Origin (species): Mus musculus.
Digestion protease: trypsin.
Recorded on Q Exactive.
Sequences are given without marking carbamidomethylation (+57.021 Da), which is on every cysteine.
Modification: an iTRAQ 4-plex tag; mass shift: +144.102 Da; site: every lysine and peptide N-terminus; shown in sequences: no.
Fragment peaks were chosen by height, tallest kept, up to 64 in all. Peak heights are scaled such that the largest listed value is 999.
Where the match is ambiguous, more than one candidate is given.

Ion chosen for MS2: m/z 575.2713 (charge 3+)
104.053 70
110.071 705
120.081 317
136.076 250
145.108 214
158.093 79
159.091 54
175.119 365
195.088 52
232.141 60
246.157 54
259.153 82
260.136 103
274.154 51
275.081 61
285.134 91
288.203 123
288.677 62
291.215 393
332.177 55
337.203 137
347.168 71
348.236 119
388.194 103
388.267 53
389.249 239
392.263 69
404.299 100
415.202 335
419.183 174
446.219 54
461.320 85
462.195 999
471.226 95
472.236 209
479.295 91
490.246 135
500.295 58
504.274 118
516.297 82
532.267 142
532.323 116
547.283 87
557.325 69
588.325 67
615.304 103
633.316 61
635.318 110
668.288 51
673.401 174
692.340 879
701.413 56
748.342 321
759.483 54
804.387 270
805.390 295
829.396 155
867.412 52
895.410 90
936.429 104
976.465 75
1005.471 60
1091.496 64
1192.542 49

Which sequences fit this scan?
NCLTN[Deamidated]FHGMDLTR
Conf.: secure, 99%

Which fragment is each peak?
imm M 104.05, imm H 110.07, imm F 120.08, intact tag 145.11, y1-NH3 158.09, y1 175.12, int(HG) 195.09, b1 259.15, int(FH) 285.13, y3 389.25, y7^2 415.20, b2 419.18, y4 504.27, b3 532.27, b4-H2O 615.30, b4 633.32, y5 635.32, b10^2 668.29, y6 692.34, b5 748.34, y7 829.40, a6 867.41, b6 895.41, y8 976.47, y9 1091.50, y10 1192.54

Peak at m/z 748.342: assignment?
Ion: b5. m/z: 748.342. Corresponds to the first 5 residues (NCLTN), charge 1+.